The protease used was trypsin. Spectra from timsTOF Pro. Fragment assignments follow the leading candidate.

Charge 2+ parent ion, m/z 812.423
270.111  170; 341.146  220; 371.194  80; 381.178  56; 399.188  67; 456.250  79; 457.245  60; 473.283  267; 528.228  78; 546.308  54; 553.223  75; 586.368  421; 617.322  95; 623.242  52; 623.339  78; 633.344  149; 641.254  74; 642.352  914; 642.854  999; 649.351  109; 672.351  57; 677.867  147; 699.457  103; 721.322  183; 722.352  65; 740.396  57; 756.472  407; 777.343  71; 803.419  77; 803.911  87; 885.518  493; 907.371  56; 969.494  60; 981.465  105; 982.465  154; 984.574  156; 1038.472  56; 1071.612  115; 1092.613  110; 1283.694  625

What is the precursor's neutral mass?
1622.831 Da. Working: subtract the proton mass 1.00728 from the m/z, then multiply by 2.

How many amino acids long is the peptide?
Length: 15 residues.

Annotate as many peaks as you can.
- 473.283: y4
- 586.368: y5
- 699.457: y6
- 756.472: y7
- 885.518: y8
- 984.574: y9
- 1071.612: y10
- 1283.694: y12
- 642.352: y12++
- 341.146: b3
- 553.223: b5
- 1038.472: b10
- 456.250: y4-NH3
- 633.344: y12-H2O++
- 721.322: b7-H2O
- 907.371: b9-H2O
- 803.419: p-H2O++
- 803.911: p-NH3++
- 399.188: internal PN[Deamidated]SV
- 528.228: internal PN[Deamidated]SVE
- 642.854: y12++ M+1

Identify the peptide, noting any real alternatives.
  DQPPN[Deamidated]SVEGLLNALR [0.95]

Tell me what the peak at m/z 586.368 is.
m/z 586.368 is assigned as y5, that is, the last 5 residues (LNALR), charge 1+.